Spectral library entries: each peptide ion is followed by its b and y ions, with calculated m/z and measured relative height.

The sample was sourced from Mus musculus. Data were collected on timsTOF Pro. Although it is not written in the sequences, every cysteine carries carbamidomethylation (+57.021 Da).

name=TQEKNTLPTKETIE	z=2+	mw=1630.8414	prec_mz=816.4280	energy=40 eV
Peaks
{359.156, 10} b3,
{487.251, 18} b4,
{491.235, 6} y4,
{601.294, 14} b5,
{619.330, 8} y5,
{702.342, 11} b6,
{720.377, 4} y6,
{815.426, 32} b7,
{817.430, 100} y7,
{912.479, 4} b8,
{930.514, 13} y8,
{1013.526, 9} b9,
{1031.562, 13} y9

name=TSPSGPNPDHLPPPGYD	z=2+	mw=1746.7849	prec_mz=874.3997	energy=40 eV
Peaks
{297.108, 48} y2,
{373.172, 30} b4,
{430.193, 46} b5,
{451.182, 21} y4,
{548.235, 53} y5,
{641.289, 50} b7,
{645.288, 100} y6,
{853.369, 20} b9,
{895.431, 5} y8,
{1103.512, 28} b11

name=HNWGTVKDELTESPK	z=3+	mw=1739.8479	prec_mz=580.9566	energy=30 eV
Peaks
{438.188, 49} b3,
{469.728, 75} b8 2+,
{534.249, 55} b9 2+,
{561.288, 58} y5,
{596.258, 37} b5,
{623.830, 63} y11 2+,
{674.372, 26} y6,
{695.326, 23} b6,
{705.836, 92} b12 2+,
{745.380, 100} y13 2+,
{749.352, 49} b13 2+,
{802.402, 80} y14 2+,
{803.415, 13} y7,
{918.441, 13} y8

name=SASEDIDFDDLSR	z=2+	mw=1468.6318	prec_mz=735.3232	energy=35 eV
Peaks
{375.151, 98} b4,
{490.178, 100} b5,
{490.262, 56} y4,
{605.289, 49} y5,
{752.357, 89} y6,
{867.384, 73} y7,
{980.468, 16} y8,
{1095.495, 93} y9

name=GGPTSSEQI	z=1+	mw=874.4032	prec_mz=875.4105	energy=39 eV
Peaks
{389.203, 39} y3,
{400.183, 42} b5,
{476.235, 77} y4,
{487.215, 59} b6,
{563.267, 100} y5,
{616.257, 96} b7,
{664.315, 28} y6,
{744.316, 82} b8,
{761.368, 42} y7

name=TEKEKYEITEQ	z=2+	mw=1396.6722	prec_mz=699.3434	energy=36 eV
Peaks
{377.167, 100} y3,
{488.235, 96} b4,
{490.251, 60} y4,
{616.330, 54} b5,
{619.293, 27} y5,
{779.393, 63} b6,
{908.436, 38} b7,
{910.452, 30} y7,
{1021.520, 57} b8,
{1039.494, 67} y8